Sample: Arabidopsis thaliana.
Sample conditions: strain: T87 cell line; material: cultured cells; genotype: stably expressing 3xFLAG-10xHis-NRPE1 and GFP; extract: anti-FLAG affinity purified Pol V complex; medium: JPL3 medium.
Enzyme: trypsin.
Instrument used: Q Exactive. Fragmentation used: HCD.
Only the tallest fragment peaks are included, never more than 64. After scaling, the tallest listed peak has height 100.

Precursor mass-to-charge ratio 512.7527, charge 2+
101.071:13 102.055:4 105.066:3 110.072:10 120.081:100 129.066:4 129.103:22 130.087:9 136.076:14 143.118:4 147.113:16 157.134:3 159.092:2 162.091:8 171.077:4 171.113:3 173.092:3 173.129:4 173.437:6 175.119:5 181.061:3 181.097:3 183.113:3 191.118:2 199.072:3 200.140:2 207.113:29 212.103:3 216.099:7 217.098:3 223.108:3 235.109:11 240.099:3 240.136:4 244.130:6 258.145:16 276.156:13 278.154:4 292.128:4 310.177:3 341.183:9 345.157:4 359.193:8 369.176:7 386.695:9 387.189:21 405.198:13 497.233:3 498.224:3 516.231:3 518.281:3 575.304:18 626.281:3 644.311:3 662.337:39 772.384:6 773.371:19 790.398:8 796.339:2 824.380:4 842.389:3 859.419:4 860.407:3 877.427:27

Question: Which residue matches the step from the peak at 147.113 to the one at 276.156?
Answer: The spacing comes out at 129.043. That corresponds to glutamate (E), residue mass 129.043.

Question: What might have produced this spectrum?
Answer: FSQSGIEEK (0.99)

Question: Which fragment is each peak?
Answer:
| m/z | ion |
|---|---|
| 147.113 | y(1)+ |
| 276.156 | y(2)+ |
| 405.198 | y(3)+ |
| 518.281 | y(4)+ |
| 575.304 | y(5)+ |
| 662.337 | y(6)+ |
| 790.398 | y(7)+ |
| 877.427 | y(8)+ |
| 235.109 | b(2)+ |
| 129.103 | y(1)-H2O+ |
| 130.087 | y(1)-NH3+ |
| 258.145 | y(2)-H2O+ |
| 387.189 | y(3)-H2O+ |
| 772.384 | y(7)-H2O+ |
| 773.371 | y(7)-NH3+ |
| 386.695 | y(7)-H2O++ |
| 859.419 | y(8)-H2O+ |
| 860.407 | y(8)-NH3+ |
| 217.098 | b(2)-H2O+ |
| 345.157 | b(3)-H2O+ |
| 207.113 | a(2)+ |
| 143.118 | internal GI-CO |
| 171.113 | internal GI |
| 216.099 | internal SQ |
| 101.071 | Imm-Q |
| 102.055 | Imm-E |
| 120.081 | Imm-F |

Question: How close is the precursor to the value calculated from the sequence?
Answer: Taking 512.7509 as the calculated m/z, the error equals +3.5 ppm.

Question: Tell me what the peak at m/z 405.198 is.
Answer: Assignment for m/z 405.198: y(3)+, i.e. the last 3 residues (EEK), charge 1+.